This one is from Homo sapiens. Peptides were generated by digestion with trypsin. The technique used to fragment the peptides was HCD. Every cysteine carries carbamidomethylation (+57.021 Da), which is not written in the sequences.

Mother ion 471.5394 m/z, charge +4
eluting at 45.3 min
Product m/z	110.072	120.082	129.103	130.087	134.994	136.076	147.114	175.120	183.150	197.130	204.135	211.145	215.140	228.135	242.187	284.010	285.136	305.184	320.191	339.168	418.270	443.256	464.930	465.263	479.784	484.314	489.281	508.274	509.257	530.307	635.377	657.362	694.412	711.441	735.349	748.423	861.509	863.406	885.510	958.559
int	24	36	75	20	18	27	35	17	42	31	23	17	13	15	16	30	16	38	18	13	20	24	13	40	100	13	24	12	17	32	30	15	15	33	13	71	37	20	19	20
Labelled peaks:
147.114 → y1 +K
748.423 → y7
861.509 → y8 +L
958.559 → y9 +P
479.784 → y9 2+
320.191 → y9 3+
530.307 → y10 2+ +T
242.187 → b2 +LK
484.314 → b4 +EI
711.441 → b6 +IN
129.103 → y1-H2O
130.087 → y1-NH3
694.412 → b6-NH3
Sequences that fit:
1) LKEIINITPLGSSELKK: almost certain
Mods: none; Chemical formula: C85H151N21O26; Share of listed intensity explained: 44%; Species: Homo sapiens; Precursor neutral mass: 1882.128 Da